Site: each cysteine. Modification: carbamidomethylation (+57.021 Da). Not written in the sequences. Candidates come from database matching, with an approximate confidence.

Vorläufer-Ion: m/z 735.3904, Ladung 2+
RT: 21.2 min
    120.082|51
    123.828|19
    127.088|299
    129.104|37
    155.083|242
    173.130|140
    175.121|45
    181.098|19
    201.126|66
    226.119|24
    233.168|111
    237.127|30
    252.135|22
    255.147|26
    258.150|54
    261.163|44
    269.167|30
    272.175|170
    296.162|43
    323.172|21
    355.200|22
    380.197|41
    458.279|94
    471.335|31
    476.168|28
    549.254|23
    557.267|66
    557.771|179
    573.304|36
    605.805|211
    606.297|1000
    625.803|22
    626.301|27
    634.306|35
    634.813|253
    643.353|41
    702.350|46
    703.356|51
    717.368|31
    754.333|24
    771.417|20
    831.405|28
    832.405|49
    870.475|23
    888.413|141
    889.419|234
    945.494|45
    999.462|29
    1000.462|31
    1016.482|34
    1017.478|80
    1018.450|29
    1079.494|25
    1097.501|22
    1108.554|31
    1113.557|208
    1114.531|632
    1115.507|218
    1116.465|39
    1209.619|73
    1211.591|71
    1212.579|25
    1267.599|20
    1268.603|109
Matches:
1. FITYTDEEPVKK - 0.55
2. other - 0.45
Peaks accounted for: {"imm F": 120.08, "y1-H2O": 129.10, "a2": 233.17, "b2": 261.16, "y4": 471.34, "y8": 945.49, "b8": 999.46, "b8 M+1": 1000.46, "y9": 1108.55, "y10": 1209.62}

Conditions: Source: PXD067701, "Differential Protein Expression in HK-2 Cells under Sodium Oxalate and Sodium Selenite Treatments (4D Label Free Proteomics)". Biological source: Homo sapiens. Sample conditions: strain: HK-2; material: cells. Digestion of the proteins employed trypsin. Recorded with HCD fragmentation (instrument: Q Exactive).